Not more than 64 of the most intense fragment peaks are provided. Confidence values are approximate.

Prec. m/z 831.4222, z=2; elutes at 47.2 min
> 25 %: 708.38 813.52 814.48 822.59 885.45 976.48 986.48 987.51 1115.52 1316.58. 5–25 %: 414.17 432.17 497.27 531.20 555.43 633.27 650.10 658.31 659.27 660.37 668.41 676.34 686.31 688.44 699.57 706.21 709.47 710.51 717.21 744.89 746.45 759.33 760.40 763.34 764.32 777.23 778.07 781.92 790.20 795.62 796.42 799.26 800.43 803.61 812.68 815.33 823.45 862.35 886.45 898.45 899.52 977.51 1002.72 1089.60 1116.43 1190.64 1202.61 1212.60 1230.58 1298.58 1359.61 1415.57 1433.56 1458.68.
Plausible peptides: {"FVVNSETPQEVEVGK": "99%"}
Modifications: none
Theoretical neutral mass: 1660.8308 Da
Error: -0.6 ppm
Matched intensity: 54%
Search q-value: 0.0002
Measured neutral mass: 1660.830 Da
Order not fixed by the main ion series: F1-V2, P8-Q9, G14-K15
Ions assigned:
414.17: y4-H2O
432.17: y4
531.20: y5
658.31: b6-H2O
659.27: b6-NH3
660.37: y6
676.34: b6
708.38: y13++
759.33: b7-H2O
760.40: b7-NH3
777.23: b7
778.07: b7 isotope
822.59: prec-H2O++
885.45: y8
886.45: y8 isotope
986.48: y9
987.51: y9 isotope
1115.52: y10
1116.43: y10 isotope
1202.61: y11
1212.60: b11-H2O
1230.58: b11
1298.58: y12-H2O
1316.58: y12
1359.61: b12
1415.57: y13
1458.68: b13

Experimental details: The protease used was trypsin. Precursors were fragmented using CID. Expect fragment mass errors of up to 0.5 m/z.